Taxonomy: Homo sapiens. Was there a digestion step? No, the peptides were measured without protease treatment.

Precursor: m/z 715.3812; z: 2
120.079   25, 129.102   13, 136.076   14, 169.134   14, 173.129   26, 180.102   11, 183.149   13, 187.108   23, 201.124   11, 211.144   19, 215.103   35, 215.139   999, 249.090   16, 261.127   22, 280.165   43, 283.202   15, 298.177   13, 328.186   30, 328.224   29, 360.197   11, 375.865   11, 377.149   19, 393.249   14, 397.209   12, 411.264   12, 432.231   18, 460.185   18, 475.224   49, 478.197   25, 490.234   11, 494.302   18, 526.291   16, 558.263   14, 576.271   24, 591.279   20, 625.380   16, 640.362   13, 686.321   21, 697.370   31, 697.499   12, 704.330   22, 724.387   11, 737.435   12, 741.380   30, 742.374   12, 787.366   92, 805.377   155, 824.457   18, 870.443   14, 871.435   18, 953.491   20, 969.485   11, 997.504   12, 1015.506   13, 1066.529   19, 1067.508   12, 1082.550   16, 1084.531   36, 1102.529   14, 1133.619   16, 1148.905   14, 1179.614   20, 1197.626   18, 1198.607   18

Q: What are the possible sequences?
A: {"DIVM[Oxidation]TQTPLSLPV": "99%"}

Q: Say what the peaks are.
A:
| m/z | ion |
|---|---|
| 215.139 | y2 |
| 328.224 | y3 |
| 328.186 | b3 |
| 475.224 | b4 |
| 576.271 | b5 |
| 704.330 | b6 |
| 805.377 | b7 |
| 1015.506 | b9 |
| 558.263 | b5-H2O |
| 686.321 | b6-H2O |
| 741.380 | b7-CH4SO |
| 787.366 | b7-H2O |
| 997.504 | b9-H2O |
| 1084.531 | b10-H2O |
| 1197.626 | b11-H2O |
| 1198.607 | b11-NH3 |
| 201.124 | a2 |
| 183.149 | internal-PL-CO |
| 211.144 | internal-PL |
| 249.090 | internal-M[Oxidation]T |
| 280.165 | internal-PLS-H2O |
| 298.177 | internal-PLS |
| 360.197 | internal-IVM[Oxidation] |
| 377.149 | internal-M[Oxidation]TQ |
| 411.264 | internal-PLSL |
| 478.197 | internal-M[Oxidation]TQT |

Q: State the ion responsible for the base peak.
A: The peak at m/z 215.139 is the ion y2, which here means the last 2 residues (PV), charge 1+.

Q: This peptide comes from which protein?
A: Immunoglobulin kappa variable 2-40 (IGKV2-40, A0A087WW87), residues 21 to 33.

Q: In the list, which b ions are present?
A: b3, b4, b5, b6, b7 and b9.